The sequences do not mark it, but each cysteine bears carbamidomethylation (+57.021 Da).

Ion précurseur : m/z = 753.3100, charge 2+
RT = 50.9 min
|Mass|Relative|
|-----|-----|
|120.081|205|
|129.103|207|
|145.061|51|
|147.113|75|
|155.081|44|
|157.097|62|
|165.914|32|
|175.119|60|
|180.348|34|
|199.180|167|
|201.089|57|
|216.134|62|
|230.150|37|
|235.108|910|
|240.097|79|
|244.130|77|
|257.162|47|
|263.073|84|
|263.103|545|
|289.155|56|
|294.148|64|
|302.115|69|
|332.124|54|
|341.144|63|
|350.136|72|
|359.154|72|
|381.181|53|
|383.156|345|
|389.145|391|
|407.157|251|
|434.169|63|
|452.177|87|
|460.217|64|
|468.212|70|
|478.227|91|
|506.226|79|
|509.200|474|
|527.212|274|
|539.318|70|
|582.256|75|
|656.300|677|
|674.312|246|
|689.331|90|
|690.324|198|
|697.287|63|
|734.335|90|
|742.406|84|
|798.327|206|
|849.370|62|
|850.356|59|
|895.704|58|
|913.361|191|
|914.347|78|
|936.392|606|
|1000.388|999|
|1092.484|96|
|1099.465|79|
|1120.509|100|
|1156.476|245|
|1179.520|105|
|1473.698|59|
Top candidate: DFSGVSDTDNSSM(ox)K
Confidence in the match: firm
Runners-up: -
Mods: oxidation on M13
Molecular formula: C59H92N16O28S
Monoisotopic mass: 1504.5988 Da
Intensity explained: 61%
From protein: BLOC-2 complex member HPS5 (HPS5, Q9UPZ3)
Location: 655-668
Taxon: Homo sapiens
Residues the ladder does not order: D1-F2
Annotation: 147.113: y1; 294.148: y2; 381.181: y3; 468.212: y4; 582.256: y5; 697.287: y6; 798.327: y7; 913.361: y8; 1000.388: y9; 1099.465: y10; 1156.476: y11; 263.103: b2; 350.136: b3; 407.157: b4; 506.226: b5; 129.103: y1-H2O; 230.150: y2-CH4SO; 734.335: y7-CH4SO; 936.392: y9-CH4SO; 1092.484: y11-CH4SO; 1179.520: y12-CH4SO; 332.124: b3-H2O; 389.145: b4-H2O; 235.108: a2; 478.227: a5; 145.061: int. SG; 157.097: int. GV; 244.130: int. SGV; 359.154: int. GVSD; 120.081: imm. F

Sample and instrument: Sampled organism(s): Homo sapiens. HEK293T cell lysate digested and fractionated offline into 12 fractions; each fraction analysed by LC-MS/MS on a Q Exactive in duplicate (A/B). Experimental condition: strain: HEK293T; material: cells; method: Q Exactive, data-dependent MS/MS. The protease used was trypsin. Fragmentation type: HCD.